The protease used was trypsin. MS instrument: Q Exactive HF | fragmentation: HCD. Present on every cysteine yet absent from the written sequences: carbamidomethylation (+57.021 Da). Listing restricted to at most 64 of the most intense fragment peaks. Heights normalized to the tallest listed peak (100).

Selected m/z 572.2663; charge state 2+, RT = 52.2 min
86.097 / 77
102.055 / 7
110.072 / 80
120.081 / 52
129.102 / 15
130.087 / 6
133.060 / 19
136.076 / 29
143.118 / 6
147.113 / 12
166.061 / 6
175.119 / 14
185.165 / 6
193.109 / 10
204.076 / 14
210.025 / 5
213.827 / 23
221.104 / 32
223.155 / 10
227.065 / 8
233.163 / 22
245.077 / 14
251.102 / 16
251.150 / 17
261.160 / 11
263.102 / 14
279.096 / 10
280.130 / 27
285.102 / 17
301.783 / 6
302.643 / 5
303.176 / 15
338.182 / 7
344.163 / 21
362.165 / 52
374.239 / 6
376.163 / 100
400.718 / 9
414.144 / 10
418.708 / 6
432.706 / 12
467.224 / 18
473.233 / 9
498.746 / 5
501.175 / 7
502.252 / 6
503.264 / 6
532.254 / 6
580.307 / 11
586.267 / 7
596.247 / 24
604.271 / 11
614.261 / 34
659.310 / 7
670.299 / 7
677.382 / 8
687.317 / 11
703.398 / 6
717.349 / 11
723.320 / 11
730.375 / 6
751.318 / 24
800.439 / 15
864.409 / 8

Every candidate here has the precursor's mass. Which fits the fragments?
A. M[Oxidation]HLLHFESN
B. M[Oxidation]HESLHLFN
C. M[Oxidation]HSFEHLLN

Best fit: B
Series b and y, matched ions: 3 for A, 12 for B and 3 for C.

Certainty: 99%
Annotated peaks:
86.097 → imm L/I
102.055 → imm E
110.072 → imm H
120.081 → imm F
133.060 → y(1)
221.104 → b(2)-CH4SO
223.155 → LH-CO internal
233.163 → LF-CO internal
251.150 → LH internal
261.160 → LF internal
263.102 → y(2)-NH3
280.130 → y(2)
285.102 → b(2)
338.182 → SLH internal
376.163 → b(6)^2
414.144 → b(3)
432.706 → b(7)^2
467.224 → HESL internal
498.746 → y(8)^2
501.175 → b(4)
586.267 → a(5)
596.247 → b(5)-H2O
614.261 → b(5)
687.317 → b(6)-CH4SO
723.320 → a(6)
730.375 → y(6)
751.318 → b(6)
864.409 → b(7)